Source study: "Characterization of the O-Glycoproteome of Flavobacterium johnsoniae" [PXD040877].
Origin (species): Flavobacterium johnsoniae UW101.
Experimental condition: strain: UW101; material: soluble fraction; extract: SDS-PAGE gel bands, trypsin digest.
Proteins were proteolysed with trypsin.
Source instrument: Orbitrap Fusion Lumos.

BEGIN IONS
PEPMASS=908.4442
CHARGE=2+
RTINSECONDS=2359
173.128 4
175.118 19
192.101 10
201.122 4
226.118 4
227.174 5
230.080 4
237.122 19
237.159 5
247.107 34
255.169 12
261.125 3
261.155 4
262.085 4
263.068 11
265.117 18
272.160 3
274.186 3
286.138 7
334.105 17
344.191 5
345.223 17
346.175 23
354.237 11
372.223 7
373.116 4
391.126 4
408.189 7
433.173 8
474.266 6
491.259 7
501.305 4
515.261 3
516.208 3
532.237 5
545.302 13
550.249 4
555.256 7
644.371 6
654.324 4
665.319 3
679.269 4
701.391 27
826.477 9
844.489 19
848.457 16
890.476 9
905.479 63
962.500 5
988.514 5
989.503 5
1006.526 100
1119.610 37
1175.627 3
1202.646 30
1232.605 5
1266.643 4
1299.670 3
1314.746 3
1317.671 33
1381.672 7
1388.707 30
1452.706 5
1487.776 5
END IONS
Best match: YTVADM(ox)ITGFGVAEAVR
Match confidence: very high, 99%
Not ruled out: none
Modified residues: oxidation on M6
Chemical formula: C80H126N20O26S
Precursor error: -7.4 ppm
Backbone bonds with an ion: 15 of 16
Protein: Glu/Leu/Phe/Val dehydrogenase, C terminal (Fjoh_0457, A5FMS4)
Residues: 178-194
Organism: Flavobacterium johnsoniae
Order not fixed by the main ion series: Y1-T2
Fragment matches: int TV-CO (173.128) | y1 (175.118) | int TV (201.122) | a2 (237.122) | b2-H2O (247.107) | int M(ox)I (261.125) | int DM(ox) (263.068) | b2 (265.117) | int TVA (272.160) | y2 (274.186) | int VAD (286.138) | int ADM(ox) (334.105) | y3 (345.223) | b3-H2O (346.175) | int VADM(ox) (433.173) | y4 (474.266) | b5-H2O (532.237) | y5 (545.302) | b5 (550.249) | y6 (644.371) | b6-H2O (679.269) | y7 (701.391) | y8 (848.457) | y9 (905.479) | y10-H2O (988.514) | y10-NH3 (989.503) | y10 (1006.526) | y11 (1119.610) | y12-CH4SO (1202.646) | y12 (1266.643) | y13-CH4SO (1317.671) | y13 (1381.672) | y14-CH4SO (1388.707) | y14 (1452.706) | y15-CH4SO (1487.776)